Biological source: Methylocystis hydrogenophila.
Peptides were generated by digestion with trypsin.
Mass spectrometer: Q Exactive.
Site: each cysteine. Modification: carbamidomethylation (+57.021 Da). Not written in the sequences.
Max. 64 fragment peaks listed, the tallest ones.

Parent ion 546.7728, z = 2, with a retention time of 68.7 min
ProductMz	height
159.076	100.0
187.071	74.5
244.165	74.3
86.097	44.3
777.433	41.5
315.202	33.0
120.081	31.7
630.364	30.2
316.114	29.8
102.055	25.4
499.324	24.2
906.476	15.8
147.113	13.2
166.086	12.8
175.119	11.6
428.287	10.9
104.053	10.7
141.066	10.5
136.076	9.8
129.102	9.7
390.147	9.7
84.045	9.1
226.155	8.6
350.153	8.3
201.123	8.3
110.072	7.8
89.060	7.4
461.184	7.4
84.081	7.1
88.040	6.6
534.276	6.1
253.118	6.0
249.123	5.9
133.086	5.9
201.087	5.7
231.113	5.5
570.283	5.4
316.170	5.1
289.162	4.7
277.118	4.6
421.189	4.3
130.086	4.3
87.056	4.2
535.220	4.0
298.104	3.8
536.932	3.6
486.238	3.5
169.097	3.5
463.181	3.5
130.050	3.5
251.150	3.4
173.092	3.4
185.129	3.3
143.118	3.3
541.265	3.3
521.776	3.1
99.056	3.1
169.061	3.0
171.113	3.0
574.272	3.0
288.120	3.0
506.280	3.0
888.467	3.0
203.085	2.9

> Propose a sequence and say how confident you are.
DAEFMALAPK - 0.99

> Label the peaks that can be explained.
Imm-E-H2O 84.045
Imm-K-NH3 84.081
Imm-L/I 86.097
a1 88.040
Imm-E 102.055
Imm-M 104.053
Imm-F 120.081
y1-H2O 129.102
y1-NH3 130.086
y1 147.113
a2 159.076
b2-H2O 169.061
internal AP 169.097
internal AE-CO 173.092
internal AL 185.129
b2 187.071
internal AE 201.087
internal MA 203.085
y2-H2O 226.155
y2 244.165
internal EF-CO 249.123
internal EF 277.118
a3 288.120
b3-H2O 298.104
y3 315.202
b3 316.114
internal MAL 316.170
internal FMA 350.153
y4 428.287
b4 463.181
y5 499.324
y6 630.364
y7 777.433
y8-H2O 888.467
y8 906.476